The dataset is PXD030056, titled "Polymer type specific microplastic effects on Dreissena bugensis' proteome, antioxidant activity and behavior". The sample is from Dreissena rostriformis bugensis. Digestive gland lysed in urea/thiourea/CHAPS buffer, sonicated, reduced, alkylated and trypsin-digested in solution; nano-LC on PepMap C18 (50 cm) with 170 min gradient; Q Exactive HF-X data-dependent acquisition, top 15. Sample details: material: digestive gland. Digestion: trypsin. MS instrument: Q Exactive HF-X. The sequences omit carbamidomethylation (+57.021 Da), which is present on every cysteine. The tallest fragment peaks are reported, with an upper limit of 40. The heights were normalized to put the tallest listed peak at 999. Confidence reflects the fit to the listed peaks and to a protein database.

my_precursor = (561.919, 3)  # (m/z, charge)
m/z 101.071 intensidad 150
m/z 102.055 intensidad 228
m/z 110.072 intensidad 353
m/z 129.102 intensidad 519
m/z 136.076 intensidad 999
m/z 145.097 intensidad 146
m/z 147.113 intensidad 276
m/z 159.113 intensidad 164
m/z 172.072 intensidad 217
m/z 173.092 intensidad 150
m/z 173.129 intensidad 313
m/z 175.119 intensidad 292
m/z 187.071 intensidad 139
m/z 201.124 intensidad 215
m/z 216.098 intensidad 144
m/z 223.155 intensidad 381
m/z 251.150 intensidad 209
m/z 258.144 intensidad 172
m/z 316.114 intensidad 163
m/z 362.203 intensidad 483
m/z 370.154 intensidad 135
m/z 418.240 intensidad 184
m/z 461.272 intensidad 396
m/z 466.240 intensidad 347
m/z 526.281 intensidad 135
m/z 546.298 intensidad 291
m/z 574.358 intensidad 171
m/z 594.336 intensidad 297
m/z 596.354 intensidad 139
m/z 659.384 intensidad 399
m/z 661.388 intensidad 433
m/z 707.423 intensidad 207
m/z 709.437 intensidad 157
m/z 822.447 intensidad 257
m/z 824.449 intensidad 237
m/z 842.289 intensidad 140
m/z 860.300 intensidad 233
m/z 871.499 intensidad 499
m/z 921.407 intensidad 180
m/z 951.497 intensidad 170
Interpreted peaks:
y1	147.11
y3	362.20
y4	461.27
y5	574.36
y6	661.39
y7	824.45
b3	370.15
b8	860.30
y1-18	129.10
y2-17	258.14
y3-17(2+)	173.09
b8-18	842.29
imm. Q	101.07
imm. E	102.06
imm. H	110.07
imm. Y	136.08
What it could be:
* TMHGGCSEYSIVSQK (confidence 0.99)
Mods: only the fixed ones
Molecular formula: C69H110N20O25S2
Calculated mass: 1682.7392 Da
Cleavages seen: 7 of 14
Order taken from the database: T1-H3, G4-E8, S13-Q14